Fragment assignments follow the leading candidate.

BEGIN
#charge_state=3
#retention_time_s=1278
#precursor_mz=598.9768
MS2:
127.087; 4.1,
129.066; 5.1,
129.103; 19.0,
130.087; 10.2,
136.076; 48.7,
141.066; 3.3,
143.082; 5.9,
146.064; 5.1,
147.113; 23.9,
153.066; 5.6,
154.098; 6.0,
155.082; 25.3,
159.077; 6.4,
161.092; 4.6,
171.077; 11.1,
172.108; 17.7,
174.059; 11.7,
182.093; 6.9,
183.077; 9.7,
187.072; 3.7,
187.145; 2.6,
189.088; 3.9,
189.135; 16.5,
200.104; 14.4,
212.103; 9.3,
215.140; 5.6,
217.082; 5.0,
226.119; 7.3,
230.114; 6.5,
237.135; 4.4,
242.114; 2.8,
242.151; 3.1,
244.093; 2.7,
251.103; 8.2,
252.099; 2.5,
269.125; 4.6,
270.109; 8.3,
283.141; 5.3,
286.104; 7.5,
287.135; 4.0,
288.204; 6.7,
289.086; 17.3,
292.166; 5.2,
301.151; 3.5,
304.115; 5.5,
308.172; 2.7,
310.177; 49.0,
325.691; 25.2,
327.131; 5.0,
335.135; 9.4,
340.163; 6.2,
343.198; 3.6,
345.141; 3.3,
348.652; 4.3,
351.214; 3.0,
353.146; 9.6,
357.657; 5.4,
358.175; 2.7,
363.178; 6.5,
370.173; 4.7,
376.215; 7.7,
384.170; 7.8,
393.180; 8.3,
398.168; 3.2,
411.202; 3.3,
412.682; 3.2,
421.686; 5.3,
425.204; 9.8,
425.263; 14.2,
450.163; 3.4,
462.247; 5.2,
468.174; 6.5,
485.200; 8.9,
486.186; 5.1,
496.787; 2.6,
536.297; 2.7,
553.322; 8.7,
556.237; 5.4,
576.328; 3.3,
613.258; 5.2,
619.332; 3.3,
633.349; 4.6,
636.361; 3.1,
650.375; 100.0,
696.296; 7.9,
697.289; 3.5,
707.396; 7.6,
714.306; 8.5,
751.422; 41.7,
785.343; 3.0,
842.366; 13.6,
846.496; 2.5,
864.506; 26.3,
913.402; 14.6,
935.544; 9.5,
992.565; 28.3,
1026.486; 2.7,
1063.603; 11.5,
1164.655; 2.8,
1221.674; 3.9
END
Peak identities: y1 +R[Methyl] 189.135, y2 +V 288.204, y3 +H 425.263, y4 +Q 553.322, y5 +P 650.375, y5(2+) 325.691, y6 +T 751.422, y6(2+) 376.215, y7 +L 864.506, y8 +A 935.544, y9 +G 992.565, y9(2+) 496.787, y10 +A 1063.603, y11 +T 1164.655, y12 +G 1221.674, b2 +QA 200.104, b3 +S 287.135, y4-NH3 536.297, y5-NH3 633.349, y7-H2O 846.496, b2-H2O 182.093, b2-NH3 183.077, b3-H2O 269.125, b3-NH3 270.109, b4-H2O 370.173, b5-H2O 485.200, b5-NH3 486.186, b6-H2O 556.237, b7-H2O 613.258, b8-H2O 714.306, b9-H2O 785.343, b10-H2O 842.366, b11-H2O 913.402, b12-H2O 1026.486, a2 172.108, internal AG 129.066, internal AS-H2O 141.066, internal AS 159.077, internal ST-CO 161.092, internal ST-H2O 171.077, internal DA 187.072, internal LT-CO 187.145, internal ST 189.088, internal AGT-H2O 212.103, internal LT 215.140, internal TD 217.082, internal PQ 226.119, internal AGT 230.114, internal HV 237.135, internal GAL 242.151, internal DAG 244.093, internal STD-H2O 286.104, internal AGTA 301.151, internal STD 304.115, internal GALT 343.198, internal TDAG 345.141, internal PQH 363.178, internal PQHV 462.247
Best candidate: QASTDAGTAGALTPQHVR[Methyl] (90%)
Modifications: methylation on R18 | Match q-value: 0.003 | Source protein: Transcriptional coactivator YAP1 (YAP1, P46937) | Taxon: Homo sapiens | Observed mass: 1793.909 Da | Order not shown by the fragments: Q1-A2, T4-A6

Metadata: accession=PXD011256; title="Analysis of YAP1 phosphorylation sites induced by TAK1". The sample was obtained from Homo sapiens. Sample conditions: strain: HEK293T; material: cells; genotype: Flag-YAP with HA-TAK1 overexpression; extract: anti-Flag immunoprecipitate (YAP). Digestion protease: trypsin. Spectra from LTQ Orbitrap Elite, fragmentation method HCD.